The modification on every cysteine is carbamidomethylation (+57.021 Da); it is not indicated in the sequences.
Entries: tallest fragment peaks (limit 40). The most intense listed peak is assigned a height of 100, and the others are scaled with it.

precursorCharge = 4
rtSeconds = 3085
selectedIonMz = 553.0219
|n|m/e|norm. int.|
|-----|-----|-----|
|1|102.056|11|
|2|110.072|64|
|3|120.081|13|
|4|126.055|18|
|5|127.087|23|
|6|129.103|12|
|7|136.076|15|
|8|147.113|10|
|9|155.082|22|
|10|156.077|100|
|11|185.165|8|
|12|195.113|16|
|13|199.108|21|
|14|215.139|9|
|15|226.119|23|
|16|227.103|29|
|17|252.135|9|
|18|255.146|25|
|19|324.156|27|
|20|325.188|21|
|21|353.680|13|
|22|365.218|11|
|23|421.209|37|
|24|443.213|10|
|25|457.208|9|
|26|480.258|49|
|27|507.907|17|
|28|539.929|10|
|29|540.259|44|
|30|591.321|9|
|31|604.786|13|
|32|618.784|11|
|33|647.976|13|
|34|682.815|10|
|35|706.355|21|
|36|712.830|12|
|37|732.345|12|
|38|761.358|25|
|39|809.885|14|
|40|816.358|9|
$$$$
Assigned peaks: 156.077 y1 | 255.146 y2 | 480.258 y4 | 706.355 y6 | 353.680 y6²⁺ | 712.830 y13²⁺ | 761.358 y14²⁺ | 507.907 y14³⁺ | 809.885 y15²⁺ | 540.259 y15³⁺ | 647.976 y18³⁺ | 365.218 b4 | 591.321 b6 | 127.087 internal GP-CO | 155.082 internal GP | 195.113 internal PP | 199.108 internal PE-CO | 226.119 internal PQ | 227.103 internal PE | 252.135 internal GPP | 324.156 internal PPE | 325.188 internal PQV | 421.209 internal PPPE | 102.056 immonium E | 110.072 immonium H
Peptide matches:
- LGPPPEPPGGLCHGHPQ[Deamidated]PQVH (confidence 85%)
- other (confidence 15%)
PTMs: deamidation on Q17
Monoisotopic mass: 2208.0535 Da
Error: +2.3 ppm
Share of listed intensity explained: 80%
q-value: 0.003
Protein: Nuclear factor NF-kappa-B p100 subunit (NFKB2, Q00653)
Location: 880-900
Protein's organism: Homo sapiens
Measured neutral mass: 2208.058 Da
Stretches of unproven order: L1-P3, P5-E6, G9-H15, P16-Q17, P18-Q19

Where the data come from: The material is from Homo sapiens. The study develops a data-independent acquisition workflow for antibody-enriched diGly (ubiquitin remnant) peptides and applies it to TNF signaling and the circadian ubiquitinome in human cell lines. The sample: strain: U2OS; material: cells; treatment: MG132 (proteasome inhibitor); dose: 10 µM; time: 4 h; medium: DMEM with 10% fetal bovine serum; extract: diGly (K-ε-GG) antibody enrichment; fraction: pool P2. The digest was prepared with trypsin. The peptide ions were fragmented by HCD; the mass spectrometer was Q Exactive.